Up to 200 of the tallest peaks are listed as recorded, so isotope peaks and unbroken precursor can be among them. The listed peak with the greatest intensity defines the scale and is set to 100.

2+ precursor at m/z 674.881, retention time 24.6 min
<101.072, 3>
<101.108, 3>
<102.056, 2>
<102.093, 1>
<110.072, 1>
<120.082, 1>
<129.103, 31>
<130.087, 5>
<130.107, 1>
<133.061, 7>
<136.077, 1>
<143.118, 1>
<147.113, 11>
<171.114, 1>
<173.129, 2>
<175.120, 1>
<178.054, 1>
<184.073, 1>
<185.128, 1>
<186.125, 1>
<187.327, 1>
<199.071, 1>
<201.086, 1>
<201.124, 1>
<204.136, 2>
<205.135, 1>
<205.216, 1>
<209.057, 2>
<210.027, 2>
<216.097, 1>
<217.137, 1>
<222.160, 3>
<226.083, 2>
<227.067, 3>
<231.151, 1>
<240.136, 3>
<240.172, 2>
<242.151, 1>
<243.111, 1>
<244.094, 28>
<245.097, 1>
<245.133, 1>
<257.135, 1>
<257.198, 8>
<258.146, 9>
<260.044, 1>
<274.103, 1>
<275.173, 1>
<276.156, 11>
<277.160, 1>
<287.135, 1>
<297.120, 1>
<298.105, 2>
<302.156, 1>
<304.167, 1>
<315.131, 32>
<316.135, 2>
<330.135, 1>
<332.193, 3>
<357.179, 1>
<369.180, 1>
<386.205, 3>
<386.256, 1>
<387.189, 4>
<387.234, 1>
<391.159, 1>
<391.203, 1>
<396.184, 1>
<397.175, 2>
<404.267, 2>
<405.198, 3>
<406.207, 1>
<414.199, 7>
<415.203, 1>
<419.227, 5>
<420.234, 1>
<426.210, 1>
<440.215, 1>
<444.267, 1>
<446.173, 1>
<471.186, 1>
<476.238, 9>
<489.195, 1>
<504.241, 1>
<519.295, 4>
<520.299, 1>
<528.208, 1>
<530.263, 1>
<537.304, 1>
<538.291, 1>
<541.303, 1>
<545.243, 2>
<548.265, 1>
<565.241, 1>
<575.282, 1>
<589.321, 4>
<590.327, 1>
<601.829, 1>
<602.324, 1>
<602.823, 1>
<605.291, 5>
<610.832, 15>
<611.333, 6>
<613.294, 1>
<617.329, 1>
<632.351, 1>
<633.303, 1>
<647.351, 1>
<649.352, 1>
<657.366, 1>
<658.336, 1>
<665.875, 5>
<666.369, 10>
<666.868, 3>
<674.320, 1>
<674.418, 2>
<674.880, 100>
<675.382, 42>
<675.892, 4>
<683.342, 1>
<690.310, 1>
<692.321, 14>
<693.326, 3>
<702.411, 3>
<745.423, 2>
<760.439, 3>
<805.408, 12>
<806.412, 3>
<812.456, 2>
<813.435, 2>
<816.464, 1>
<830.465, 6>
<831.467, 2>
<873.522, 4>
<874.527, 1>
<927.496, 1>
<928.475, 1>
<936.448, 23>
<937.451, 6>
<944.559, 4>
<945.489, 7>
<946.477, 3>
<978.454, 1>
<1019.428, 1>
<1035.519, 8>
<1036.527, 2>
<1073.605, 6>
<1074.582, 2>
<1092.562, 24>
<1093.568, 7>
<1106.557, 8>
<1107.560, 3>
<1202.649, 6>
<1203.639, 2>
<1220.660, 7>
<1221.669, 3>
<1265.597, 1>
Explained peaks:
- y1 +K, 147.113
- y2 +E, 276.156
- y3 +E, 405.198
- y4 +A, 476.238
- y5 +L, 589.321
- y6 +L, 702.411
- y7 +Q, 830.465
- y8 +D, 945.489
- y9 +F, 1092.562
- y10 +K, 1220.660
- y10^2+, 610.832
- b2 +KK, 257.198
- b3 +F, 404.267
- b4 +D, 519.295
- b5 +Q, 647.351
- b6 +L, 760.439
- b7 +L, 873.522
- b8 +A, 944.559
- b9 +E, 1073.605
- b9^2+, 537.304
- b10 +E, 1202.649
- b10^2+, 601.829
- y1-H2O, 129.103
- y1-NH3, 130.087
- y2-H2O, 258.146
- y3-H2O, 387.189
- y7-H2O, 812.456
- y7-NH3, 813.435
- y8-NH3, 928.475
- b2-NH3, 240.172
- b3-H2O, 386.256
- a1, 101.108
- precursor-H2O^2+, 665.875
- precursor-NH3^2+, 666.369
- precursor^2+, 674.880
- int(LA), 185.128
- int(AE), 201.086
- int(DQ-CO), 216.097
- int(QL), 242.151
- int(DQ), 244.094
- int(DQL), 357.179
- imm Q, 101.072
- imm E, 102.056
- imm F, 120.082
- y1-H2O 13C, 130.107
- int(DQ) 13C, 245.097
- y2 13C, 277.160
- b4 13C, 520.299
- y5 13C, 590.327
- y10^2+ 13C, 611.333
- precursor-NH3^2+ 13C, 666.868
- precursor^2+ 13C, 675.382
- y7 13C, 831.467
- b7 13C, 874.527
- y9 13C, 1093.568
- y10 13C, 1221.669
Peptide call: KKFDQLLAEEK
Estimated confidence: confident
Molecular formula: C61H101N15O19
Monoisotopic mass: 1347.7398 Da
Share of listed intensity explained: 65%
Cleavages seen: 10 of 10
Measured neutral mass: 1347.747 Da
Residues the ladder does not order: none

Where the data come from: The sample was prepared from Homo sapiens. Sample conditions: strain: HUVEC; material: endothelial cell lysate immunoprecipitate; treatment: VEGF; time: 10 min; extract: control IP (mouse IgG); method: nanoLC-MS/MS Q Exactive, label-free DDA. How were the ions fragmented? By HCD.